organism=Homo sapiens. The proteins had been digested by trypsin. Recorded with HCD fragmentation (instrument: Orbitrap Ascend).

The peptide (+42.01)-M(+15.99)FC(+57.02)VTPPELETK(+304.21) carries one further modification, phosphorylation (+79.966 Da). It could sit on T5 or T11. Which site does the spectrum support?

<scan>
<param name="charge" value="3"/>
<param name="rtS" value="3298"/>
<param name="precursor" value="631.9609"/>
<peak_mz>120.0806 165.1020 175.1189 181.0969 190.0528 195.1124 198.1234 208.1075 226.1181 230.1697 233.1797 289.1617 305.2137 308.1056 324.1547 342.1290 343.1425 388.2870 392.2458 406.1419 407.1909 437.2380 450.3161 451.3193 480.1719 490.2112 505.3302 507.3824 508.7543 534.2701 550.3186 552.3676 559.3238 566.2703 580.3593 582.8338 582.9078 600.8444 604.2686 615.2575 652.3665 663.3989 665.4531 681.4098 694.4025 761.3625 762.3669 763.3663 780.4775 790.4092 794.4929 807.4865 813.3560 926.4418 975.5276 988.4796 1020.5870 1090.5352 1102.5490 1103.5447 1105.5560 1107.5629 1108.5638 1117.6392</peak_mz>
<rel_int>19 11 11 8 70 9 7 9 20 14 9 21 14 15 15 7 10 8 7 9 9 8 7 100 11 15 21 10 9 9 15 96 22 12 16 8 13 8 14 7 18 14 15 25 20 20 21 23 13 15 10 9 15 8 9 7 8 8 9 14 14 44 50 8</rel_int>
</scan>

Site: T5. Peptide: (+42.01)-M(+15.99)FC(+57.02)VT(+79.97)PPELETK(+304.21). The observation of y2 at 552.3676, y7++ at 559.3238 and y3 at 681.4098 is consistent with T5 and inconsistent with T11.

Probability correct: 99%
Labelled peaks:
451.3193: y1
552.3676: y2
681.4098: y3
794.4929: y4
1020.5870: y6
1117.6392: y7
559.3238: y7++
190.0528: b1
663.3989: y3-H2O
550.3186: y7-H2O++
600.8444: y8-H3PO4++
324.1547: int(PPE)
437.2380: int(PPEL)
120.0806: imm(F)
305.2137: whole tag